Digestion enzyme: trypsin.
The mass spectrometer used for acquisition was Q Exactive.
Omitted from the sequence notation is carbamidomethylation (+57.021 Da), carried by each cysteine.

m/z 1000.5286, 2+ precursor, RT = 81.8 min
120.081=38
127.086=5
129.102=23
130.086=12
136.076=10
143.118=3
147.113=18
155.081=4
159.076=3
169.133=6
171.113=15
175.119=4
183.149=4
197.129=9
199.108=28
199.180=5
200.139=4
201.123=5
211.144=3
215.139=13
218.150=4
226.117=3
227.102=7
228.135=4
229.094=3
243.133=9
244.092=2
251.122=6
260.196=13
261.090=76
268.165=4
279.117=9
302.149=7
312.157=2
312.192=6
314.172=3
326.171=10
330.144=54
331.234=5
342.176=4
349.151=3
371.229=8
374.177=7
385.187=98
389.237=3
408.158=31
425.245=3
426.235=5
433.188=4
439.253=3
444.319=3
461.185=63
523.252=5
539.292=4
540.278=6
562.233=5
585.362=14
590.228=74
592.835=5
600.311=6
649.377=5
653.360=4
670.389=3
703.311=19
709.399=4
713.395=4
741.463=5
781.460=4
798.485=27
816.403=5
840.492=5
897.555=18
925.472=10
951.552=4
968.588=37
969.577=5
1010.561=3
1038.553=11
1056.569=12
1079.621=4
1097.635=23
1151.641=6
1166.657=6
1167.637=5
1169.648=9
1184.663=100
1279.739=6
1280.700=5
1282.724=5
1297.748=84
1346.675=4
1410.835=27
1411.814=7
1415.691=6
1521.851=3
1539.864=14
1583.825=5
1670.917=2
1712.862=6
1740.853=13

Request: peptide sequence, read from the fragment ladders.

For precursor m/z 1000.5286 and charge 2+: neutral mass 1999.043 Da.

y series, read from the C-terminus, starting from water plus a proton (19.018):
y1 147.113: +128.095 = K
y2 260.196: +113.083 = L/I
y3 389.237: +129.041 = E
y5 585.362: +196.125 = a gap, perhaps P + V
y6 741.463: +156.101 = R
y7 798.485: +57.022 = G
y8 897.555: +99.070 = V
y9 968.588: +71.033 = A
y10 1097.635: +129.047 = E
y11 1184.663: +87.028 = S
y12 1297.748: +113.085 = L/I
y13 1410.835: +113.087 = L/I
y14 1539.864: +129.029 = E
y15 1670.917: +131.053 = M
MH+ - last y ion: 329.13 = a stretch that the mass alone does not identify

b series | from N-terminus | start H+ (1.007):
b? 330.144: +329.137 = a stretch that the mass alone does not identify
b? 461.185: +131.041 = M
b? 590.228: +129.043 = E
b? 703.311: +113.083 = L/I
b? 816.403: +113.092 = L/I
b? 1415.691: +599.288 = a stretch that the mass alone does not identify
b? 1740.853: +325.162 = a stretch that the mass alone does not identify
Subtract the last b ion from the whole peptide (MH+, less water): 241.19 = a gap, perhaps K + L/I

Result: <gap 329.137>MELLSEAVGR<gap 196.125>ELK, incomplete where a mass is shown. Mass does not tell L from I, so L stands for either.

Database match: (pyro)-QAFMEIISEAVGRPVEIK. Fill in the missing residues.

329.137 Da is (pyro)-QAF, whose residues add up to 329.138.
196.125 Da is PV, whose residues add up to 196.121.
The whole peptide comes to 1999.045 Da, against 1999.043 measured.

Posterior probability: 99%
What each peak is: 1184.663 y11, 1297.748 y12, 261.090 int. ME, 590.228 b5, 461.185 b4, 330.144 b3, 120.081 imm F, 968.588 y9, 408.158 int. FME, 1410.835 y13, 798.485 y7, 1097.635 y10, 129.102 y1-18, 703.311 b6, 147.113 y1, 897.555 y8, 171.113 int. AV, 1539.864 y14, 585.362 y5, 260.196 y2, 215.139 int. EI-28, 1740.853 b16, 130.086 y1-17, 326.171 int. PVE, 243.133 int. EI, 197.129 int. PV, 279.117 int. FM, 371.229 y3-18, 302.149 a3, 374.177 int. MEI, 1166.657 y11-18, 169.133 int. PV-28, 1415.691 b13, 1279.739 y12-18, 1712.862 a16, 251.122 int. FM-28, 741.463 y6, 816.403 b7, 562.233 a5, 649.377 y12(2+), 1167.637 y11-17, 592.835 y11(2+), 201.123 int. IS, 228.135 int. AVG, 781.460 y7-17, 155.081 a2, 433.188 a4, 951.552 y9-17, 1079.621 y10-18, 389.237 y3, 1521.851 y14-18, 439.253 int. PVEI, 143.118 int. AV-28, 1670.917 y15